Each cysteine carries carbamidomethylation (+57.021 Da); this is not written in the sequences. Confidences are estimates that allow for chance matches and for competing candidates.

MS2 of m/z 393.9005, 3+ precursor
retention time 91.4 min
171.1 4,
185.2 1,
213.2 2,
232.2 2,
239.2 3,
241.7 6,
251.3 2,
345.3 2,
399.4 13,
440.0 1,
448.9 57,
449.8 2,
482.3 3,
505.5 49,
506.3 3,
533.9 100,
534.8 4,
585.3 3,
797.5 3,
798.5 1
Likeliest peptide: IGIVSDIHIGR (secure)
PTMs: none; Elemental formula: C52H90N16O15; Calculated monoisotopic mass: 1178.6772 Da; Mass error: +2.1 ppm; Bond coverage: 8 of 10; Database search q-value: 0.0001; Measured neutral mass: 1178.680 Da; Order not fixed by the main ion series: S5-D6, G10-R11
Ions assigned:
171.1,b2
232.2,y2
241.7,y4^2
345.3,y3
399.4,y7^2
448.9,y8^2
482.3,y4
505.5,y9^2
533.9,y10^2
585.3,b6
797.5,y7
798.5,y7 isotope

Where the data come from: Sample conditions: organism: Bdellovibrio bacteriovorus; material: cells; extract: sucrose gradient top fraction (soluble cytosolic proteins); method: LTQ Orbitrap Velos, CID, 120 min stepped gradient. The proteins underwent trypsin digestion. Peptides were fragmented with CID. Fragment m/z values are accurate only to about 0.5.